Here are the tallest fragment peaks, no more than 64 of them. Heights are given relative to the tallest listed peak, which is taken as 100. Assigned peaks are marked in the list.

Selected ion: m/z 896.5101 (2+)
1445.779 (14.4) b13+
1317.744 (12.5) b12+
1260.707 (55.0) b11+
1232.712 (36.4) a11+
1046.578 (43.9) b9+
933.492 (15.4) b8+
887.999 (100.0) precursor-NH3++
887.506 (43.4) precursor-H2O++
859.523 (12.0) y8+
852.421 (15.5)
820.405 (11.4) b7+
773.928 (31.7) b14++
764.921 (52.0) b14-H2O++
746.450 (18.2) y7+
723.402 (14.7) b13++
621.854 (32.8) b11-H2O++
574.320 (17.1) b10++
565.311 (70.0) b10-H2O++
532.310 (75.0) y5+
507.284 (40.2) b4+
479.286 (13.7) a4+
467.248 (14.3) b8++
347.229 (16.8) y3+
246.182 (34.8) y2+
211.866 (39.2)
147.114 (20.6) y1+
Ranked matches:
1) RVNHPSEILTIGQTVK 99%
Modified residues: none; Chemical formula: C78H134N24O24; Monoisotopic mass: 1791.0003 Da; Precursor mass error: +3.0 ppm; Explained intensity: 94%; Bond coverage: 10 of 15; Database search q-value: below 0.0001; Species: Brucella abortus

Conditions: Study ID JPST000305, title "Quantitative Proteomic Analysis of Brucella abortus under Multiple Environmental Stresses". Organism of origin: Brucella abortus. Cells were washed, sonicated in lysis buffer, then proteins were reduced, alkylated and trypsin-digested in solution. Nano-LC C18, 195 min gradient, Q Exactive HF, data-dependent top-15 HCD, label-free quantification with Proteome Discoverer/SEQUEST. Proteins were cut into peptides with trypsin.